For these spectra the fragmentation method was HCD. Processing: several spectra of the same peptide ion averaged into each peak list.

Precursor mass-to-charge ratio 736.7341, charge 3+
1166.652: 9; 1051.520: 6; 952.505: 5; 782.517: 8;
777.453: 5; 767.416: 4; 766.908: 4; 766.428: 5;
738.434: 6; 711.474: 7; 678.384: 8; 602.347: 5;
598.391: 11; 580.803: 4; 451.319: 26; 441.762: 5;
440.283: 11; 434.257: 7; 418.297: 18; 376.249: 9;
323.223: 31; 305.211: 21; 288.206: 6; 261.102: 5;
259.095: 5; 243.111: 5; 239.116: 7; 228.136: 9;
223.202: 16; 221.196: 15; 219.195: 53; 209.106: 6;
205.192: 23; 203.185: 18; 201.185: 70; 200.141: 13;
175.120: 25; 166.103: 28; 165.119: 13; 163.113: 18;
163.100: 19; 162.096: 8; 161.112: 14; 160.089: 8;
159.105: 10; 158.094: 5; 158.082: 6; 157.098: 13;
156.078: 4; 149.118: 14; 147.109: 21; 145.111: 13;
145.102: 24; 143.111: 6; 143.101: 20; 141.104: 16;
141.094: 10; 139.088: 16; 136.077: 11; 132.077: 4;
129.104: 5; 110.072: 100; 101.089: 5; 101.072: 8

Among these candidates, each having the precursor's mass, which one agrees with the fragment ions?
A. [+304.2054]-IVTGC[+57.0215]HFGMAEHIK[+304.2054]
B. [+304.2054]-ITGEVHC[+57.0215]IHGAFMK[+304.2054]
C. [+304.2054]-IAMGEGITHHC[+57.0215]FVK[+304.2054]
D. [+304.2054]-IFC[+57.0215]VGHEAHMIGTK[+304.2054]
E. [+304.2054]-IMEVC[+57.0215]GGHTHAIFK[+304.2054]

E
Matched b and y ions stand at 2 for A, 2 for B, 3 for C, 2 for D and 8 for E.

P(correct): 0.99
Ions assigned: immonium H 110.07; y1 451.32; cleaved tag 305.21; b1 418.30; y2 598.39; y4 782.52; b3 678.38; y3 711.47; b7 1051.52; b4 777.45